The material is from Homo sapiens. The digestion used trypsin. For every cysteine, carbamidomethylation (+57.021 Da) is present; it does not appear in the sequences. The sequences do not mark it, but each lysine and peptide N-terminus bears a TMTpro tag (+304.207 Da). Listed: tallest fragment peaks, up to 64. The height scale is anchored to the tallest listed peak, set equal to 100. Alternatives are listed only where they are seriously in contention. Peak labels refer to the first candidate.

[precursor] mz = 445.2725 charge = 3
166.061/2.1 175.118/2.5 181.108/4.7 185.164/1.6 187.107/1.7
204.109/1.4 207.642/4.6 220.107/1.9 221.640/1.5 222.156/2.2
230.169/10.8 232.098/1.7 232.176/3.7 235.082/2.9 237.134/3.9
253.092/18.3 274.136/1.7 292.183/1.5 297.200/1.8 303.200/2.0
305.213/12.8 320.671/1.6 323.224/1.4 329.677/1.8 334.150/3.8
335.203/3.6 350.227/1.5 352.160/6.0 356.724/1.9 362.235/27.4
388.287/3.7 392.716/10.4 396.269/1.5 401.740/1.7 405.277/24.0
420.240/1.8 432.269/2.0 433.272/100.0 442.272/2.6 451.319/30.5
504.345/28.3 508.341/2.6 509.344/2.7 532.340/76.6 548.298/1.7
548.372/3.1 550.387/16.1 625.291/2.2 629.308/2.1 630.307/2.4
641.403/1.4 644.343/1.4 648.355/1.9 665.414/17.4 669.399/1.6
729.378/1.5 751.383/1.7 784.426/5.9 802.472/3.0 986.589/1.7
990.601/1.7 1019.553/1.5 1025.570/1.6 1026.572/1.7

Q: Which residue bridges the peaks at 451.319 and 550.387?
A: The gap equals 99.068 and corresponds to valine (V), which has a residue mass of 99.068.

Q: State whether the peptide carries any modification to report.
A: No reportable modification.

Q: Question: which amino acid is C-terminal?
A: Lysine (K)

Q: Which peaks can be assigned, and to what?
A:
451.319	y1 +K
550.387	y2 +V
665.414	y3 +D
802.472	y4 +H
401.740	y4²⁺
362.235	b1 +G
433.272	b2 +A
532.340	b3 +V
669.399	b4 +H
335.203	b4²⁺
784.426	b5 +D
392.716	b5²⁺
442.272	y5-H2O²⁺
405.277	a2
504.345	a3
641.403	a4
237.134	int(VH)
253.092	int(HD)
352.160	int(VHD)
305.213	cleaved tag

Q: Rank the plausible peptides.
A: GAVHDVK, 99%

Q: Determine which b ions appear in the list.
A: b1, b2, b3, b4 and b5.

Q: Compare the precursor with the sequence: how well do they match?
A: The theoretical m/z is 445.2743, which gives an error of -4.0 ppm.

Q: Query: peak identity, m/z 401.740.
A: It is y4²⁺ at m/z 401.740: the last 4 residues (HDVK), charge 2+.